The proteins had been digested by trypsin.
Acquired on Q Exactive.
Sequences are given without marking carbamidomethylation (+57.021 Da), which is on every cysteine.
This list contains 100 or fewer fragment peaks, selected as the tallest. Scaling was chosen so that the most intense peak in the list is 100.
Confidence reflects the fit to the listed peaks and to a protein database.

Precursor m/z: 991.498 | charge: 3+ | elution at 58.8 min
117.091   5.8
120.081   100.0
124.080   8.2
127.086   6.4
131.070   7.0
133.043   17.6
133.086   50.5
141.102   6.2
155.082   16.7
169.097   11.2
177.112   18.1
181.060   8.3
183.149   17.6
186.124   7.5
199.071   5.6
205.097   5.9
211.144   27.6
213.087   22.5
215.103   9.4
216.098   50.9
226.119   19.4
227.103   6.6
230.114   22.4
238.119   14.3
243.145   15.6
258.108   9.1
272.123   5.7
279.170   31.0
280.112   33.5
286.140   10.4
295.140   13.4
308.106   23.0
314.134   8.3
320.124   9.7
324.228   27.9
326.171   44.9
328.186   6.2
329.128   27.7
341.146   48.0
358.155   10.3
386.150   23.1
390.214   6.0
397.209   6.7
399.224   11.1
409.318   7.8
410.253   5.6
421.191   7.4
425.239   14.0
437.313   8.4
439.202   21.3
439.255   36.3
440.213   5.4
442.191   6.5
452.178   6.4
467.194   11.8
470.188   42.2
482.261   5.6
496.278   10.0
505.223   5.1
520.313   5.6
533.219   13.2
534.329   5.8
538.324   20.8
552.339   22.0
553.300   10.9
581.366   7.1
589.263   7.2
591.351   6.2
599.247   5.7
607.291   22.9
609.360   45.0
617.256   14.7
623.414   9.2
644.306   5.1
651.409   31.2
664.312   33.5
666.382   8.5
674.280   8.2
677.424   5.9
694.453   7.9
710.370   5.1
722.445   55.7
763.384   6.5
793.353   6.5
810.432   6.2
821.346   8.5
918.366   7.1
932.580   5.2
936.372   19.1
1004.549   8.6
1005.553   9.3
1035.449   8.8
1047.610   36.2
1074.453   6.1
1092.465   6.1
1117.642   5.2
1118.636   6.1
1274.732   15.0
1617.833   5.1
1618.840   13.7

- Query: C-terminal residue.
  Leucine or isoleucine, symbol L/I.

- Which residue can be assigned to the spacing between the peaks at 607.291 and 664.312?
  The match is glycine (G): gap 57.021, residue mass 57.021.

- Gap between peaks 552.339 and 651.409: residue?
  The gap comes to 99.070. The residue that fits is valine (V), residue mass 99.068.

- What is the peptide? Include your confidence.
  * LPIIDVAPLDVGAPDQEFGFDVGPACFL | secure, 99%

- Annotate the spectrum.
  imm(F) at 120.081 | imm(C(cam)) at 133.043 | a2 at 183.149 | b2 at 211.144 | internal GAP at 226.119 | internal DVG at 272.123 | y2 at 279.170 | internal DVA at 286.140 | internal GFD at 320.124 | b3 at 324.228 | internal PLD at 326.171 | internal IDV at 328.186 | internal PAC at 329.128 | internal PDQ at 341.146 | internal GPAC at 386.150 | internal APLD at 397.209 | internal IDVA at 399.224 | a4 at 409.318 | y3-H2O at 421.191 | internal PLDV at 425.239 | b4 at 437.313 | y3 at 439.202 | internal PIID at 439.255 | internal FGFD at 467.194 | internal PDQE at 470.188 | internal PLDVG at 482.261 | b5-H2O at 534.329 | internal PIIDV at 538.324 | b5 at 552.339 | internal PLDVGA at 553.300 | y5 at 607.291 | internal PIIDVA at 609.360 | internal PDQEF at 617.256 | a6 at 623.414 | b6 at 651.409 | y6 at 664.312 | internal PDQEFG at 674.280 | a7 at 694.453 | b7 at 722.445 | y7 at 763.384 | b9 at 932.580 | b10 at 1047.610 | b13 at 1274.732

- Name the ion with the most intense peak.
  The ion observed at m/z 120.081 is imm(F). It represents the immonium ion of phenylalanine.

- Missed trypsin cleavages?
  None.

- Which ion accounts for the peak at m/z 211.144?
  You are looking at b2 at m/z 211.144, which corresponds to the first 2 residues (LP), charge 1+.

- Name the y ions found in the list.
  y2, y3, y5, y6 and y7.